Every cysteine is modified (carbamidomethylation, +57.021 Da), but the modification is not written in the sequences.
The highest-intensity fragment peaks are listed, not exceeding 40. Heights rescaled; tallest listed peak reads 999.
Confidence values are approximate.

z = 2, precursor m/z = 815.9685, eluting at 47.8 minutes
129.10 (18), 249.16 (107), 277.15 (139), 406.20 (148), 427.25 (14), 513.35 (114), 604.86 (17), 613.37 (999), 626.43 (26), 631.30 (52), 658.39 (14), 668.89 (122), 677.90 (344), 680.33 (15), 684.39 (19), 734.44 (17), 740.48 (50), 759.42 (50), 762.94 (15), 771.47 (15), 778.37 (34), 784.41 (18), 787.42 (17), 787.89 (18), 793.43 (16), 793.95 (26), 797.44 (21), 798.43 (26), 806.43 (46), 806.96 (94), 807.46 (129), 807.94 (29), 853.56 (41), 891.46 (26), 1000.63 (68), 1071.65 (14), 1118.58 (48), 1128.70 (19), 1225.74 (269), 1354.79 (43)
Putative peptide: YIEPGAFINLPRLK 0.99
Formula: C78H123N19O19
Theoretical neutral mass: 1629.9243 Da
Mass error: -1.1 ppm
Residues the ladder does not order: G5-A6, P11-K14
Peak labels: 613.37 -> y11++ | 677.90 -> y12++ | 1225.74 -> y11 | 406.20 -> b3 | 277.15 -> b2 | 807.46 -> precursor-NH3++ | 668.89 -> y12-H2O++ | 513.35 -> y4 | 249.16 -> a2 | 806.96 -> precursor-H2O++ | 1000.63 -> y8 | 631.30 -> b6 | 740.48 -> y6 | 1118.58 -> b10 | 1354.79 -> y12 | 853.56 -> y7 | 778.37 -> b7 | 891.46 -> b8 | 626.43 -> y5 | 1128.70 -> y10 | 129.10 -> y1-H2O | 604.86 -> y11-NH3++ | 734.44 -> y13++

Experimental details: Experimental condition: run type: standard. Which fragmentation method? HCD. The sample consists of synthetic peptides.